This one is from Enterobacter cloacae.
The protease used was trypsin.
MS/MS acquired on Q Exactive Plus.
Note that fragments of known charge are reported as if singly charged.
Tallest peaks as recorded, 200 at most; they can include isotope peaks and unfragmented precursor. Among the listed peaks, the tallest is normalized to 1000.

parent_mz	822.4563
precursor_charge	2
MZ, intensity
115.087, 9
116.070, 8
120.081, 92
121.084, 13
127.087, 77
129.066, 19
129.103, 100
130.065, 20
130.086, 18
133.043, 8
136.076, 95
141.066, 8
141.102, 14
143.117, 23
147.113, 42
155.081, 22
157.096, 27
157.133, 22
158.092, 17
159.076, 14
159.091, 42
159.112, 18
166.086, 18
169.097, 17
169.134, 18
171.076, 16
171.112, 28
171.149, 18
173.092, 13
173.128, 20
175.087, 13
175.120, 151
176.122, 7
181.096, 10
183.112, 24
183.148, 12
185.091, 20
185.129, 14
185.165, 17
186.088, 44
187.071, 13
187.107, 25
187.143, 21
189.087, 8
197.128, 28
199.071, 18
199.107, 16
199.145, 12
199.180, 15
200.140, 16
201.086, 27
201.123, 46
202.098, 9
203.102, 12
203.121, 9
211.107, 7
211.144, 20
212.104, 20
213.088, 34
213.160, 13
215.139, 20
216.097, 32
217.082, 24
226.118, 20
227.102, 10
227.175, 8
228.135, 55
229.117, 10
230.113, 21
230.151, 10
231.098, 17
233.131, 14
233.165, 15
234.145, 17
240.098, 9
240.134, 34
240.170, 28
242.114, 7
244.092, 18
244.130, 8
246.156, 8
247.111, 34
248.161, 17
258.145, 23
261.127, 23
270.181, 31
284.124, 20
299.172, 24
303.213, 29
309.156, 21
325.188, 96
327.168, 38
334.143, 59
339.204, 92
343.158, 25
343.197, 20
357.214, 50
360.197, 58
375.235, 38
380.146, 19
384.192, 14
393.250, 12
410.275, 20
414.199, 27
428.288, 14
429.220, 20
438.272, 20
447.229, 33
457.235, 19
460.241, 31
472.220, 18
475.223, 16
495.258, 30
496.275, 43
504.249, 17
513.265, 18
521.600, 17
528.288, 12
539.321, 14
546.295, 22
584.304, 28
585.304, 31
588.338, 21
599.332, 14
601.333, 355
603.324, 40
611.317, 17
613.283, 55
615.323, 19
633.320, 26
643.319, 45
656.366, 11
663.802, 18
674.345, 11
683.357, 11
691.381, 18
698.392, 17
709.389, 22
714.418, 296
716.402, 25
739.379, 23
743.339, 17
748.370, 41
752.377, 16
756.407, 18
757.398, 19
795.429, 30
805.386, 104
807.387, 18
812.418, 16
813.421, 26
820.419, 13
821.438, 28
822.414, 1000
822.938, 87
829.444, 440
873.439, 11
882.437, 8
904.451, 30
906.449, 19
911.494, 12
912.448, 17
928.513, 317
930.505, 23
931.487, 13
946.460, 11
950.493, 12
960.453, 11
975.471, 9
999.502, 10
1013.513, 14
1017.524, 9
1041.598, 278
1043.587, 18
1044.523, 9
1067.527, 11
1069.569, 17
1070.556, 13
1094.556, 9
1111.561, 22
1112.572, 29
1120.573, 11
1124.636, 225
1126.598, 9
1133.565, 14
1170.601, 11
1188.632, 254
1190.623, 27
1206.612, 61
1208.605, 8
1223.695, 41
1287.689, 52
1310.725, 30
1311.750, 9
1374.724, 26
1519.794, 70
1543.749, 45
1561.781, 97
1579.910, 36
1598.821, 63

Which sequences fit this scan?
{"VGLSVM[+15.9949]LVDIPETVR": "99%"}

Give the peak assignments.
  829.444 y7
  601.333 y5
  928.513 y8
  714.418 y6
  1041.598 y9
  1188.632 y10
  1124.636 y10-CH4SO
  175.120 y1
  129.103 a2
  339.204 b4-H2O
  334.143 int(SVM[+15.9949])
  360.197 int(VM[+15.9949]L)
  1287.689 y11
  357.214 b4
  201.123 int(LS)
  1223.695 y11-CH4SO
  603.324 b6
  375.235 y3
  213.088 int(ET-H2O)
  240.134 int(GLS-H2O)
  247.111 int(VM[+15.9949])
  447.229 int(LSVM[+15.9949])
  585.304 b6-H2O
  270.181 b3
  584.304 y5-NH3
  171.112 int(GL)
  157.096 b2
  1374.724 y12
  187.107 int(SV)
  716.402 b7
  183.112 int(LS-H2O)
  258.145 int(GLS)
  143.117 int(GL-CO)
  930.505 b9
  261.127 int(M[+15.9949]L)
  211.144 int(IP)
  438.272 b5-H2O
  173.128 int(LS-CO)
  159.112 int(SV-CO)
  1043.587 b10
  158.092 y1-NH3
  185.165 int(LV-CO)
  231.098 int(ET)
  169.097 int(SV-H2O)
  698.392 b7-H2O
  812.418 y7-NH3
  199.107 int(PE-CO)
  475.223 int(M[+15.9949]LVD)
  233.131 int(M[+15.9949]L-CO)
  539.321 b6-CH4SO
  213.160 int(LV)
  911.494 y8-NH3
  183.148 int(IP-CO)
  203.102 int(ET-CO)
  227.102 int(PE)
  229.117 int(DI)
  176.122 y1 13C

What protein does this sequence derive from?
Beta-galactosidase (lacZ, A0A7H8UJY5), residues 887 to 901.